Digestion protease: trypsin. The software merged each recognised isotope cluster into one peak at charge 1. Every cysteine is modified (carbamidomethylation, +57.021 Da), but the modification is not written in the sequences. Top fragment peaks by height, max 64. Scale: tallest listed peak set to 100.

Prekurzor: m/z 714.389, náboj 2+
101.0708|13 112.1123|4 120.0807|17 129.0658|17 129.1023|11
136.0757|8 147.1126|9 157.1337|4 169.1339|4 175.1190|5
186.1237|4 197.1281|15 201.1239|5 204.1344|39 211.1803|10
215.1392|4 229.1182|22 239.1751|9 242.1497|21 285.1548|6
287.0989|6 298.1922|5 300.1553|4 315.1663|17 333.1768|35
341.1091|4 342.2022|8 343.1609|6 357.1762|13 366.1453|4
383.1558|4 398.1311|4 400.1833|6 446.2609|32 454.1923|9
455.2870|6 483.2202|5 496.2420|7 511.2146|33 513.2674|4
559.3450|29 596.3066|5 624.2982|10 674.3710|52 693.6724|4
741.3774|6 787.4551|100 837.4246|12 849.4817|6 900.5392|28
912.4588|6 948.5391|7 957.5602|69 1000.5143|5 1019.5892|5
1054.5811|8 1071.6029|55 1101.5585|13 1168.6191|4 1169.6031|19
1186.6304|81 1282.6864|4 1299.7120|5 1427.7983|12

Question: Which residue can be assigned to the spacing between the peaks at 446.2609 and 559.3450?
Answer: They sit 113.0841 apart, and that matches leucine or isoleucine (L/I) (residue mass 113.0841).

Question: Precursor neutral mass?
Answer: It is 1426.763 Da, since (m/z − 1.00728) × 2 gives that value.

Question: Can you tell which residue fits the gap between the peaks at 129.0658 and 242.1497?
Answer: The difference is 113.0839, which corresponds to leucine or isoleucine (L/I), residue mass 113.0841.

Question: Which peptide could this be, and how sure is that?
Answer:
#1 GALDNGLLDLLEGK | 99%

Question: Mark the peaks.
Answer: 147.1126: y(1), 204.1344: y(2), 333.1768: y(3), 446.2609: y(4), 559.3450: y(5), 674.3710: y(6), 787.4551: y(7), 900.5392: y(8), 957.5602: y(9), 1071.6029: y(10), 1186.6304: y(11), 1299.7120: y(12), 129.0658: b(2), 242.1497: b(3), 357.1762: b(4), 129.1023: y(1)-H2O, 186.1237: y(2)-H2O, 315.1663: y(3)-H2O, 1054.5811: y(10)-NH3, 1168.6191: y(11)-H2O, 1169.6031: y(11)-NH3, 1282.6864: y(12)-NH3, 454.1923: b(5)-NH3, 511.2146: b(6)-NH3, 624.2982: b(7)-NH3, 101.0708: a(2), 201.1239: int LD-CO, 229.1182: int LD, 285.1548: int NGL, 287.0989: int DNG, 300.1553: int ALD, 342.2022: int LLD, 343.1609: int LDN, 400.1833: int LDNG, 455.2870: int LLDL

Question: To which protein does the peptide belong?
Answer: Nuclear pore complex protein Nup155 (LOC104249584, A0A1U7Z059, Nicotiana sylvestris), residues 1172 to 1185; number of other genes with the same peptide: 3.